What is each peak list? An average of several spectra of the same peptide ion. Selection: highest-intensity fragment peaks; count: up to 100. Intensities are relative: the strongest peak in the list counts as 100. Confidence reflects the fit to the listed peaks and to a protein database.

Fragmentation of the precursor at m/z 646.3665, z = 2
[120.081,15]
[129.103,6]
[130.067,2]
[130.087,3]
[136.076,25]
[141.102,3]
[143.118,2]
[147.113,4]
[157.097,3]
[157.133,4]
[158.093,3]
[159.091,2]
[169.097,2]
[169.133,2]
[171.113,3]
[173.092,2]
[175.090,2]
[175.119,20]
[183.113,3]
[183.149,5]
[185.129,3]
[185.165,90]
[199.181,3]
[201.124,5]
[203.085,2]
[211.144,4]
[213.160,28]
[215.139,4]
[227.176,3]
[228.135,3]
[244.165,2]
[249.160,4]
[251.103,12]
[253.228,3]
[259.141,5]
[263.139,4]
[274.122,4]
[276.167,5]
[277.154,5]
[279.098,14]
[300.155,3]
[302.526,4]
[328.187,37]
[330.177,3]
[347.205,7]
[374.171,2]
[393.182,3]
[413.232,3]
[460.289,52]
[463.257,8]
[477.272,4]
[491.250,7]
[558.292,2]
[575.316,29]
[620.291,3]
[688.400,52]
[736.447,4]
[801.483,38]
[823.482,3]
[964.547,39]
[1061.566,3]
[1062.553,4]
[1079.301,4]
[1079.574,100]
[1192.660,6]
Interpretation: VIDYLIDLATR
Estimated confidence: 0.99
Calculated mass: 1290.7184 Da | Matched intensity: 84% | Source protein: Bifunctional protein PutA (putA, P09546) | Organism: Escherichia coli
Peak annotations:
175.119  y1
276.167  y2
347.205  y3
460.289  y4
575.316  y5
688.400  y6
801.483  y7
964.547  y8
1079.574  y9
1192.660  y10
213.160  b2
328.187  b3
491.250  b4
158.093  y1-NH3
259.141  y2-NH3
330.177  y3-NH3
558.292  y5-NH3
1061.566  y9-H2O
1062.553  y9-NH3
185.165  a2
463.257  a4
157.133  int(LA-CO)
173.092  int(AT)
185.129  int(LA)
199.181  int(LI-CO)
227.176  int(LI)
249.160  int(YL-CO)
251.103  int(DY-CO)
277.154  int(YL)
279.098  int(DY)
300.155  int(DLA)
136.076  imm. Y

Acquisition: Organism(s): Escherichia coli. Fragmentation | HCD.